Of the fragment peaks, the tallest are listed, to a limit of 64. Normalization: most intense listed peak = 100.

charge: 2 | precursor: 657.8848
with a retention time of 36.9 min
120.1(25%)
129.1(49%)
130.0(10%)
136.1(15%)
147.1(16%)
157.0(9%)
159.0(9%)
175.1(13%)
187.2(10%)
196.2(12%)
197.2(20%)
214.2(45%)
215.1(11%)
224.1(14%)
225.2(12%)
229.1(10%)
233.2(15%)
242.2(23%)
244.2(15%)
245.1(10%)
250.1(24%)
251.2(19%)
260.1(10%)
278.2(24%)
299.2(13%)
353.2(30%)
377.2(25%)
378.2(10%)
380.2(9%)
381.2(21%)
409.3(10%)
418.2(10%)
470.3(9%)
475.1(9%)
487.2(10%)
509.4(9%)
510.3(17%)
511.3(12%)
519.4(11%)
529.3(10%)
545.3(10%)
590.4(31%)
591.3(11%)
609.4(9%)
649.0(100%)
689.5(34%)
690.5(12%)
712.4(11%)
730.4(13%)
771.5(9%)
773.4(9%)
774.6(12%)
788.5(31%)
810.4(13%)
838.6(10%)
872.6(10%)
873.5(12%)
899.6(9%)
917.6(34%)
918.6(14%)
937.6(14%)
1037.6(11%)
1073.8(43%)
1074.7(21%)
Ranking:
1) QLGVEVVATSALK: 99%
Modified residues: none | Protein's organism: Ruminiclostridium cellulolyticum | Measured neutral mass: 1313.755 Da | Order not shown by the fragments: Q1-L2, S10-A11
Peak assignments:
y1	147.1
y2	260.1
y4	418.2
y5	519.4
y6	590.4
y7	689.5
y8	788.5
y9	917.6
y11	1073.8
b2	242.2
b3	299.2
y1-H2O	129.1
y8-NH3	771.5
b2-H2O	224.1
b4-H2O	380.2
b4-NH3	381.2
b5-NH3	510.3
b6-NH3	609.4
b11-H2O	1037.6
a2	214.2
precursor-H2O^2	649.0
y6 iso1	591.3
y7 iso1	690.5
y9 iso1	918.6
y11 iso1	1074.7

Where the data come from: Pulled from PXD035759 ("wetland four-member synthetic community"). Sample conditions: organism: Ruminiclostridium cellulolyticum + Desulfovibrio vulgaris + Methanospirillum hungatei + Methanosaeta concilii; strain: H10 + Hildenborough + JF-1 + GP6; material: cells (quad-culture cell pellet); medium: modified VM medium with 10 g/L cellulose. Digestion: trypsin. Mass spectrometer: LTQ Orbitrap Elite. Fragmentation method: HCD. Low-resolution MS/MS; allow 0.5 m/z on fragment masses.